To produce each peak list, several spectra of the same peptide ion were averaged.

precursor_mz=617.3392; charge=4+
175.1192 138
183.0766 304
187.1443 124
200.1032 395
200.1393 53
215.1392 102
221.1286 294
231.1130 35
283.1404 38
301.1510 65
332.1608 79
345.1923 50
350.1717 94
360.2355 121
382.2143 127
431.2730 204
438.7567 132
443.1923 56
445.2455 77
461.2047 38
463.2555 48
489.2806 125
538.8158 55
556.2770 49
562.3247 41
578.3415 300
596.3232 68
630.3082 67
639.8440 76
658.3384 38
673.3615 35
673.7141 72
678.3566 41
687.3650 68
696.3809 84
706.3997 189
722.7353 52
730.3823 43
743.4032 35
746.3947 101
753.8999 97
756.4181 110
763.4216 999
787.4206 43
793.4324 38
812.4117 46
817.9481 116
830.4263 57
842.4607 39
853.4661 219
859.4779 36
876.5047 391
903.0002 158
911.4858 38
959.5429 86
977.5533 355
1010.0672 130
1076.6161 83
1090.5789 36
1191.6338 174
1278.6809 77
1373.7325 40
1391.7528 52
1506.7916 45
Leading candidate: AQTFTLVAKDLSDVTLGQFAGKR (99%)
Share of listed intensity explained: 82%
Bonds covered: 20 of 22
Source protein: Thiol peroxidase (tpx, P0A862)
Protein positions: 25-47
Species: Escherichia coli
Residues the ladder does not order: A1-Q2, G21-K22
Ions assigned: y1+ 175.1192, y3+ 360.2355, y4+ 431.2730, y5+ 578.3415, y6+ 706.3997, y7+ 763.4216, y7++ 382.2143, y8+ 876.5047, y8++ 438.7567, y9+ 977.5533, y9++ 489.2806, y10+ 1076.6161, y10++ 538.8158, y11++ 596.3232, y12+ 1278.6809, y12++ 639.8440, y13+ 1391.7528, y13++ 696.3809, y14+ 1506.7916, y14++ 753.8999, y15++ 817.9481, y16++ 853.4661, y17++ 903.0002, y18++ 959.5429, y19++ 1010.0672, y19+++ 673.7141, y20+++ 722.7353, y21+++ 756.4181, b2+ 200.1032, b3+ 301.1510, y6-NH3++ 345.1923, y7-NH3+ 746.3947, y8-NH3+ 859.4779, b2-NH3+ 183.0766, b3-H2O+ 283.1404, b7-H2O+ 743.4032, int(TL-CO) 187.1443, int(AK) 200.1393, int(TL) 215.1392, int(TFT-H2O) 332.1608, int(TFT) 350.1717, int(TFTL) 463.2555

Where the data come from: Sample from Escherichia coli. Fragmentation = HCD.